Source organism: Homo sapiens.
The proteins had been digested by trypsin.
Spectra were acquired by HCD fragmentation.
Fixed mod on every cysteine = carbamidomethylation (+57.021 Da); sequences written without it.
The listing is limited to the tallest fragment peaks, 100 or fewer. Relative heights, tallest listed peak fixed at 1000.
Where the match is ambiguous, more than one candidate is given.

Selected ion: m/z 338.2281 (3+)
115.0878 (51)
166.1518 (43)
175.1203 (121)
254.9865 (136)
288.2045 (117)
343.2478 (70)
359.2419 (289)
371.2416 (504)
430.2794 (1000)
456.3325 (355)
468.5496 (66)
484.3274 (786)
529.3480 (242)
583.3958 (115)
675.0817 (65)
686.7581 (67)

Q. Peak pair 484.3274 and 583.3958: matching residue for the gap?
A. The two peaks differ by 99.0684; this matches valine (V), residue mass 99.0684.

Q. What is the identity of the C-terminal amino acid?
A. Arginine, written R.

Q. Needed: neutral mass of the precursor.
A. In daltons, 1011.662, from (m/z − 1.00728) × 3.

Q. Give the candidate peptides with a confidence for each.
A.
1) RTLLVAALR - 99%

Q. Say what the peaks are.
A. {"y(1)+": 175.1203, "y(2)+": 288.2045, "a(3)+": 343.2478, "y(3)+": 359.2419, "b(3)+": 371.2416, "y(4)+": 430.2794, "a(4)+": 456.3325, "b(4)+": 484.3274, "y(5)+": 529.3480, "b(5)+": 583.3958}

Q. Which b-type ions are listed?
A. b3, b4 and b5.

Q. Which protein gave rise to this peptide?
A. IQ domain-containing protein F3 (IQCF3, P0C7M6), residues 51 to 59.